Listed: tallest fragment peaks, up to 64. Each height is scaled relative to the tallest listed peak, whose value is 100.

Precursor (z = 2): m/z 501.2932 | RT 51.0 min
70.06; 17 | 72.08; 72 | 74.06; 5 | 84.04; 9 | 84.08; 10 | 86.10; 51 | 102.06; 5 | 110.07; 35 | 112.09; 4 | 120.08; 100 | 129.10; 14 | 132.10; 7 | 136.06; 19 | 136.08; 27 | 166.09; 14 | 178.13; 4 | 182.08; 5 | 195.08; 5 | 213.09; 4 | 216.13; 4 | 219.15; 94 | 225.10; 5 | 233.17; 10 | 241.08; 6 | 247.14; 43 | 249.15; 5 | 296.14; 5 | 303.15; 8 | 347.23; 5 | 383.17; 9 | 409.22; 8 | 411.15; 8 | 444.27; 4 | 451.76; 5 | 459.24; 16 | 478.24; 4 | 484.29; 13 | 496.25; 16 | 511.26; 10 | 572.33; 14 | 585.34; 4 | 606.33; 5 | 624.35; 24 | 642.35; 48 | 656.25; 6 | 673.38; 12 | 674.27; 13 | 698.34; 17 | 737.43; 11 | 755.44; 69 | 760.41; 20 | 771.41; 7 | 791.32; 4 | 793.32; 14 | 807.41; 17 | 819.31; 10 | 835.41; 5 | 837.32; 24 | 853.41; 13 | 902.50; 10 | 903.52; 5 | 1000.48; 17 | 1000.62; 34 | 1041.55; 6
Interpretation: VFLGTHSKI (0.99)
Modified residues: none
Chemical formula: C47H76N12O12
Error: +1.3 ppm
Intensity explained: 58%
Bonds covered: 7 of 8
Source protein: Tubulin polyglutamylase TTLL5 (TTLL5, Q6EMB2)
Species: Homo sapiens
Observed mass: 1000.572 Da
Residues the ladder does not order: S7-K8
Explained peaks: [(120.08, "imm. F"), (219.15, "a2"), (72.08, "imm. V"), (755.44, "y7"), (86.10, "imm. L/I"), (642.35, "y6"), (247.14, "b2"), (110.07, "imm. H"), (624.35, "y6-H2O"), (484.29, "y4"), (737.43, "y7-H2O"), (902.50, "y8"), (84.08, "imm. K-NH3"), (383.17, "int(GTHS)"), (409.22, "int(LGTH)"), (132.10, "y1"), (296.14, "int(GTH)"), (347.23, "y3"), (225.10, "int(HS)"), (74.06, "imm. T"), (451.76, "y8²⁺"), (585.34, "y5"), (216.13, "int(SK)")]

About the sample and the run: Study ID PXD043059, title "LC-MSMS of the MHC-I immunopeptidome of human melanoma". The sample was sourced from Homo sapiens. The sample: extract: MHC class I immunoprecipitated peptides. No protease digestion was performed before the peptides were measured. Acquisition was done on orbitrap.